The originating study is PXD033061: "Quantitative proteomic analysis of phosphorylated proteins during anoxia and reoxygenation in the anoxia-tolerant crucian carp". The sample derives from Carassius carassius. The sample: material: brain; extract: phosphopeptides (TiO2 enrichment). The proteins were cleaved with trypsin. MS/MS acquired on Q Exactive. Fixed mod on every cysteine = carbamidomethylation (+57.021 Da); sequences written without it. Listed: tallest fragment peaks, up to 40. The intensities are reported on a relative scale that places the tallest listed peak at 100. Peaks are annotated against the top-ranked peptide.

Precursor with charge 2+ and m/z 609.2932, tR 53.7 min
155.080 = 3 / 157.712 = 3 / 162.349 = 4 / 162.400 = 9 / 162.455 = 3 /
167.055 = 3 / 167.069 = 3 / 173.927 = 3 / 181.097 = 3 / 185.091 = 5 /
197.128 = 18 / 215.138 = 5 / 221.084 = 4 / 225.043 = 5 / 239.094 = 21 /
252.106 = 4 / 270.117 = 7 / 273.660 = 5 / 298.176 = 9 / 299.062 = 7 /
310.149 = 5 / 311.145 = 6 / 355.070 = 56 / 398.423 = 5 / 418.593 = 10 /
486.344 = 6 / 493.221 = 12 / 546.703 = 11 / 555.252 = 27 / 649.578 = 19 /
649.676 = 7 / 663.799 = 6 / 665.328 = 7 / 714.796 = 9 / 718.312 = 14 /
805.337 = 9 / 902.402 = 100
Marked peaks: y2 at 270.117, y5 at 555.252, y6 at 718.312, y7 at 805.337, y8 at 902.402, b2 at 215.138, y2-18 at 252.106, y9-18(2+) at 493.221, b2-18 at 197.128, b3-18 at 298.176, internal PS at 185.091
Leading candidate: LTTPSYGDLNH
Est. probability: 99%
Runners-up: nothing close
Modified residues: none; Molecular formula: C53H80N14O19; Monoisotopic mass: 1216.5724 Da; Precursor error: -0.5 ppm; Precursor neutral mass: 1216.572 Da; Termini: one end was not made by the enzyme; Order not fixed by the main ion series: L1-T2, G7-L9, N10-H11